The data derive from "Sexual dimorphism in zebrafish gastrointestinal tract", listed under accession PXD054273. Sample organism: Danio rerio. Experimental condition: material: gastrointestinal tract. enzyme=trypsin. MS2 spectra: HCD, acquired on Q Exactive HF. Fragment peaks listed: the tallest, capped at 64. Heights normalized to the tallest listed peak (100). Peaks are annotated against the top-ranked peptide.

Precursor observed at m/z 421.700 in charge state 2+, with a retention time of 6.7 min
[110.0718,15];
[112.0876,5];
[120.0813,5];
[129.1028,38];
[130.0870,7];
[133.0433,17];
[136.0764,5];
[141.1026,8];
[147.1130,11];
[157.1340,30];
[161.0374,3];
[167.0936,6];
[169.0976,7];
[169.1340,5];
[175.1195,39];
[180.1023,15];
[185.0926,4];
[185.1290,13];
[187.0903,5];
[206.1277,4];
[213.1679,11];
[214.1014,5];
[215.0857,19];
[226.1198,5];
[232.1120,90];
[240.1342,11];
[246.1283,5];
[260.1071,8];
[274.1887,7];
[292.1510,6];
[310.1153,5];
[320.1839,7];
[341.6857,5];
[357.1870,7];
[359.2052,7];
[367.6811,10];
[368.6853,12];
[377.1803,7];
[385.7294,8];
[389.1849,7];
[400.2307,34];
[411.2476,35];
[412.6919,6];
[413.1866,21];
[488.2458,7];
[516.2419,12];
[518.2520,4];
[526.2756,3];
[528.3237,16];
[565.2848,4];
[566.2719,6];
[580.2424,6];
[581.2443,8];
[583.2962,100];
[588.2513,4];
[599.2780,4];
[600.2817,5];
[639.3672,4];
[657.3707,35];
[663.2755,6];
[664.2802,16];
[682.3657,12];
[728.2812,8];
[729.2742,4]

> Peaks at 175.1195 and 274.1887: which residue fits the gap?
The interval measures 99.0692 and matches valine (V), residue mass 99.0684.

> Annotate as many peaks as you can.
110.0718 → H immonium
112.0876 → R-NH3 immonium
133.0433 → a1
175.1195 → y1
232.1120 → a2
260.1071 → b2
274.1887 → y2
292.1510 → y5++
310.1153 → int(GDH)
341.6857 → y6++
411.2476 → y3
412.6919 → p-H2O++
413.1866 → p-NH3++
526.2756 → y4
565.2848 → y5-H2O
566.2719 → y5-NH3
583.2962 → y5
682.3657 → y6

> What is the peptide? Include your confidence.
C(+57.02)VGDHVR
Certainty: firm, 99%

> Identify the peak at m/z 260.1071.
The ion b2 gives the peak at m/z 260.1071; it corresponds to the first 2 residues (CV), charge 1+.

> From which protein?
Lipase maturation factor 2a isoform X1 (lmf2a, A0AC58HUH5), residues 618 to 624.